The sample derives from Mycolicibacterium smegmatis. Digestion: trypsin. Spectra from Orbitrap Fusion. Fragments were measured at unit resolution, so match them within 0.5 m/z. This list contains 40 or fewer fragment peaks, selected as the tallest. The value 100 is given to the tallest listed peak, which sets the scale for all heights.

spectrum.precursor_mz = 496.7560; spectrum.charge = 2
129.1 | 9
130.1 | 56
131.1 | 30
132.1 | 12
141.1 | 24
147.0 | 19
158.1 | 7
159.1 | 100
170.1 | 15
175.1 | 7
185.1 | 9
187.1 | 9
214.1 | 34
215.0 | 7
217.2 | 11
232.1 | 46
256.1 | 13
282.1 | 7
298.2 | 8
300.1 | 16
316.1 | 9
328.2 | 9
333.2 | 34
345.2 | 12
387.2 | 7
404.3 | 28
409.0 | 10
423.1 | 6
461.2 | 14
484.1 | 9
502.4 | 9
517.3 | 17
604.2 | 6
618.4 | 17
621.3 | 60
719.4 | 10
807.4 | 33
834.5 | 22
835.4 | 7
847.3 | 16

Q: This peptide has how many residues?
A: The peptide has 9 residues.

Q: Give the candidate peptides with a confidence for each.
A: GTDTTIAWK
Est. probability: 99%

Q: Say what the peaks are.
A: 129.1 is y1-H2O, 130.1 is y1-NH3, 141.1 is b2-H2O, 147.0 is y1, 256.1 is b3-H2O, 316.1 is y2-NH3, 333.2 is y2, 387.2 is y3-NH3, 404.3 is y3, 517.3 is y4, 618.4 is y5, 719.4 is y6, 834.5 is y7, 835.4 is y7 iso1

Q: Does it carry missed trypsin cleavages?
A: None were missed.

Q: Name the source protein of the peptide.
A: Nucleotide-binding protein MSMEG_1165 (MSMEG_1165, A0QRM0), residues 36 to 44.

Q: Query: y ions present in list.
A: y1, y2, y3, y4, y5, y6 and y7.